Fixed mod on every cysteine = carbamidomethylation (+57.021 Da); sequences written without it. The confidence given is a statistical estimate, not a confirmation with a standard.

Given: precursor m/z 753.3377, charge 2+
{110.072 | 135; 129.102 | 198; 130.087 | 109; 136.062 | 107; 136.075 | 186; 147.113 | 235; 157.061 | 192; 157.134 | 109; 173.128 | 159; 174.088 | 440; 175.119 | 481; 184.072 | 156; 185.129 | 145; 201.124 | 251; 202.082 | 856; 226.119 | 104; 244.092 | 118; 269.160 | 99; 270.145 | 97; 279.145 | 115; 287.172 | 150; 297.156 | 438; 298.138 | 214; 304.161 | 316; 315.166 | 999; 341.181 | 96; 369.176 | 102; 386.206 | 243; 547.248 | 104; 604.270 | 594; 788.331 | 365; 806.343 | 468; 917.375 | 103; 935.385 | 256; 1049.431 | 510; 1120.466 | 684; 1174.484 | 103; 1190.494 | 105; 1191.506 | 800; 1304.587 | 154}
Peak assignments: y(1) = 175.119; y(2) = 304.161; y(4) = 547.248; y(5) = 604.270; y(6) = 806.343; y(7) = 935.385; y(8) = 1049.431; y(9) = 1120.466; y(10) = 1191.506; y(11) = 1304.587; b(2) = 202.082; b(3) = 315.166; b(4) = 386.206; y(6)-18 = 788.331; y(7)-18 = 917.375; y(10)-17 = 1174.484; b(2)-18 = 184.072; b(3)-18 = 297.156; b(3)-17 = 298.138; b(4)-17 = 369.176; a(2) = 174.088; a(3) = 287.172; int. LA-28 = 157.134; int. SL-28 = 173.128; int. LA = 185.129; int. SL = 201.124; int. NE = 244.092
Peptide: NSLAANEW[Oxidation]GNEER
Assignment confidence: very likely
Modified residues: oxidation on W8
Matched intensity: 84%
Protein: 32 kDa beta-galactoside-binding lectin (lec-1, P36573)
Protein positions: 206-218
Species: Caenorhabditis elegans

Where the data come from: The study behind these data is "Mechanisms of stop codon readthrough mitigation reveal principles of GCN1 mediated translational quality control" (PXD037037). Species listed for the study: Caenorhabditis elegans and Homo sapiens. Protein cleavage by trypsin. For these measurements the instrument was Q Exactive HF and fragmentation was done by HCD.